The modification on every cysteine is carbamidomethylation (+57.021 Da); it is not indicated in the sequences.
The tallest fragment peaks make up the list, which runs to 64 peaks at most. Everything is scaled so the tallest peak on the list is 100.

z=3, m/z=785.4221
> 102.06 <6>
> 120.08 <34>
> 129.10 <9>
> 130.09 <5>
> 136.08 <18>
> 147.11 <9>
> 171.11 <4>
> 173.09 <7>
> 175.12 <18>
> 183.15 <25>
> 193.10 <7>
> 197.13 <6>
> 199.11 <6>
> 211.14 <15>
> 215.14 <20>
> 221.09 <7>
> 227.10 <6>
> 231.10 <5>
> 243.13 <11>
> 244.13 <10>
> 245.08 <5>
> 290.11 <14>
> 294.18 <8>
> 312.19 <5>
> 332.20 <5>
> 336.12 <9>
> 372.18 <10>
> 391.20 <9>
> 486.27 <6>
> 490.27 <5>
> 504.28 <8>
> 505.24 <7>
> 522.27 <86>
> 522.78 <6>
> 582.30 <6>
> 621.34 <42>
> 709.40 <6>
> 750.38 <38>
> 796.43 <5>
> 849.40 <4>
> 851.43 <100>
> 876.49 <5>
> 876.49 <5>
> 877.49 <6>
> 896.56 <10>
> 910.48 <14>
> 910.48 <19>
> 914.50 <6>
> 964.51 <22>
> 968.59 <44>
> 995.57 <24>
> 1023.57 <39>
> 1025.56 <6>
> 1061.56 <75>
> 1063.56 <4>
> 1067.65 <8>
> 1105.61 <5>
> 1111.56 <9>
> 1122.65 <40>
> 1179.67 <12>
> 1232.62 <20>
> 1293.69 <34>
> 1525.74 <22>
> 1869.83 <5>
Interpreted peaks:
y7+	851.43
y4+	522.27
y9+	1061.56
y5+	621.34
b10+	1122.65
b9+	1023.57
y6+	750.38
b12+	1293.69
Imm-F	120.08
internal-PL-CO	183.15
a9+	995.57
y8+	964.51
y11+	1232.62
internal-TL	215.14
Imm-Y	136.08
y1+	175.12
internal-PL	211.14
b8+	910.48
internal-PLT-H2O	294.18
y4-NH3+	505.24
internal-VP	197.13
Imm-E	102.06
b5+	582.30
internal-TE	231.10
b10-NH3+	1105.61
internal-PLT	312.19
b7+	796.43
Putative IDs:
- FPSLHTLNLVGNPLTEVPSYR, almost certain
Elemental formula: C108H168N28O31
Calculated mass: 2353.2430 Da
Explained intensity: 68%
Backbone bonds with an ion: 12 of 20
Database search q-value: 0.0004
Protein match: Uncharacterized protein (Tb11.01.8770, Q380Y7)
Location: 147-167
Order not shown by the fragments: F1-H5, T6-L7, G11-N12, P18-Y20

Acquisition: The sample material stems from Trypanosoma brucei. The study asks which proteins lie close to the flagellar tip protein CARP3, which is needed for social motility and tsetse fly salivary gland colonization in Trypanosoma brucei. Conditions of this sample: material: cells; time: bloodstream form. Enzymatic digestion was performed using trypsin. The instrument was Q Exactive. The software merged each recognised isotope cluster into one peak at charge 1.